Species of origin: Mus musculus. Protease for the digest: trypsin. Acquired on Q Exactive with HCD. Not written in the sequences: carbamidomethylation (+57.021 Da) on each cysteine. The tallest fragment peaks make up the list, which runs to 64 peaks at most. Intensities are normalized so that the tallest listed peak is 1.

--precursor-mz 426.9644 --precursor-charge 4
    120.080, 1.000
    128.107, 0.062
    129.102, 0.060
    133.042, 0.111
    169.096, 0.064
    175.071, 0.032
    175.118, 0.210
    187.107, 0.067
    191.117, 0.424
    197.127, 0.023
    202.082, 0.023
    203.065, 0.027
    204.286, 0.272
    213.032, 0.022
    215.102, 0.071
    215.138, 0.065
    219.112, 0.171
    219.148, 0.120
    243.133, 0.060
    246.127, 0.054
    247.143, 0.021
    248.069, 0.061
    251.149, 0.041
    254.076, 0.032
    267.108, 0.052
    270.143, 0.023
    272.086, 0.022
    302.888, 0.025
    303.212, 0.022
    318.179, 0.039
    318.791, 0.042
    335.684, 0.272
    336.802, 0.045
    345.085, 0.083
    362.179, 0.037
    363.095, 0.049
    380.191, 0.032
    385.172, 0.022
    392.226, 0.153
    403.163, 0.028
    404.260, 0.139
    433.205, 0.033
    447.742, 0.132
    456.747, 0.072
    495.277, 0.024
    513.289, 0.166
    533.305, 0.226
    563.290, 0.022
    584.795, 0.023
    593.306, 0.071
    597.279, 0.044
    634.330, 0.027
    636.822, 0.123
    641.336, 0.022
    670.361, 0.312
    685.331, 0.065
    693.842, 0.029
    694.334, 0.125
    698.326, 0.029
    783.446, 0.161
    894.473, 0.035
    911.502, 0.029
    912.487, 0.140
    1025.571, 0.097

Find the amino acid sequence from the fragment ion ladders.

Converting the precursor at m/z 426.9644 (4+) to neutral mass gives 1703.828 Da.

y fragments, read from the C-terminus, starting with one water and one proton (19.018):
y1 175.118: +156.100 = R
y2 303.212: +128.094 = K
y3 404.260: +101.048 = T
y4 533.305: +129.045 = E
y5 670.361: +137.056 = H
y6 783.446: +113.085 = L/I
y7 912.487: +129.041 = possibly E
y8 1025.571: +113.084 = L/I
What remains between the final y ion and the whole peptide (MH+)? 679.26 = a stretch that the mass alone does not identify

The b series goes from the N-terminus, and its starting value is a proton (1.007):
b2 219.112: +218.105 = maybe A + F; order not shown
b3 318.179: +99.067 = V
b4 433.205: +115.026 = D

Across the two ladders, b 433.205 to the complement of y 1025.571: 247.07 = maybe C(+57.02) + S; order not shown

Combined: <218.105>VD<247.07>L<129.041>LHETKR. These steps give only the mass of each gap. L = Leu or Ile.

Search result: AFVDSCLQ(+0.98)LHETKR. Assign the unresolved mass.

AF weighs 218.106, for the gap of 218.105.
SC(+57.02) weighs 247.063, for the gap of 247.07.
Q(+0.98) weighs 129.043, for the gap of 129.041.
Calculated mass 1703.830 Da; observed 1703.828 Da.

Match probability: 0.99
Peaks accounted for: 120.080 -> F immonium | 191.117 -> a2 | 670.361 -> y5 | 335.684 -> y5^2 | 533.305 -> y4 | 175.118 -> y1 | 219.112 -> b2 | 513.289 -> y8^2 | 783.446 -> y6 | 392.226 -> y6^2 | 912.487 -> y7 | 404.260 -> y3 | 447.742 -> y7-18^2 | 694.334 -> y11^2 | 636.822 -> y10^2 | 219.148 -> internal-FV-28 | 133.042 -> C(cam) immonium | 1025.571 -> y8 | 345.085 -> internal-DSC-18 | 456.747 -> y7^2 | 593.306 -> y9^2 | 215.102 -> internal-VD | 187.107 -> internal-VD-28 | 215.138 -> internal-LQ(+0.98)-28 | 685.331 -> y11-18^2 | 248.069 -> internal-SC | 243.133 -> internal-LQ(+0.98) | 267.108 -> internal-HE | 363.095 -> internal-DSC | 251.149 -> internal-LH | 318.179 -> b3 | 894.473 -> y7-18 | 433.205 -> b4 | 380.191 -> internal-Q(+0.98)LH | 175.071 -> internal-DS-28 | 403.163 -> internal-CLQ(+0.98) | 203.065 -> internal-DS | 584.795 -> y9-17^2 | 303.212 -> y2 | 247.143 -> internal-FV